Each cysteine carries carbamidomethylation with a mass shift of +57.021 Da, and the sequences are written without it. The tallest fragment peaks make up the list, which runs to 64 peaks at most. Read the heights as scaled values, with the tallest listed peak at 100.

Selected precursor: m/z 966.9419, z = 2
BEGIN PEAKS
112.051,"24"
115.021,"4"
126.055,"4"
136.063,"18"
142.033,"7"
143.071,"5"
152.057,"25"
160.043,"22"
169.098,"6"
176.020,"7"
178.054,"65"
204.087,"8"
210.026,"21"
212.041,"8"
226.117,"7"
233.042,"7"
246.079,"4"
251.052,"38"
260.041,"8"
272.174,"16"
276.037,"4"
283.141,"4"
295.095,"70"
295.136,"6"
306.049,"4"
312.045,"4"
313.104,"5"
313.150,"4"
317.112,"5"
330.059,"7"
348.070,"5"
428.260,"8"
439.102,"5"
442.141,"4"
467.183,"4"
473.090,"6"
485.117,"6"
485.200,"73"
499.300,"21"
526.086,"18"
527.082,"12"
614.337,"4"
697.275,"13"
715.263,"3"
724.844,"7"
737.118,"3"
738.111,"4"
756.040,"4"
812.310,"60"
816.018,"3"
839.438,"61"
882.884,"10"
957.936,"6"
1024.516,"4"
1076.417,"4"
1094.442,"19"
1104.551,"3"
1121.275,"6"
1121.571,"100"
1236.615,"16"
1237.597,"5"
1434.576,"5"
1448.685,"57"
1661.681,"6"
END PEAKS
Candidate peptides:
1. PAGSGDPDDPGQPQDAGVPR - 0.99
Formula: C79H121N25O32; Theoretical neutral mass: 1931.8609 Da; Mass error: +4.3 ppm; Cleavages seen: 12 of 19; Protein: Retinoic acid receptor responder protein 1 (RARRES1, P49788); Protein positions: 37-56; Specificity: one end was not made by the enzyme
Marked peaks:
y11+: 1121.571
b6+: 485.200
y8+: 839.438
b9+: 812.310
y14+: 1448.685
y5+: 499.300
b12+: 1094.442
y2+: 272.174
y12+: 1236.615
b8+: 697.275
y18++: 882.884
y4+: 428.260
y14++: 724.844
b3+: 226.117
b2+: 169.098
b4-H2O+: 295.136
b18+: 1661.681
parent-H2O++: 957.936
internal-GSGD: 317.112
b15+: 1434.576
y10+: 1024.516
internal-PGQ: 283.141
b12-H2O+: 1076.417
b6-H2O+: 467.183
b4+: 313.150
y6+: 614.337
y11-NH3+: 1104.551

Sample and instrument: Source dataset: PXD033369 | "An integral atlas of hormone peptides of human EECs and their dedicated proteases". The sample comes from Homo sapiens. Recorded for this sample: genotype: PCSK1 knockout. Proteolysis was carried out with trypsin. Mass spectrometer: Orbitrap Exploris 480.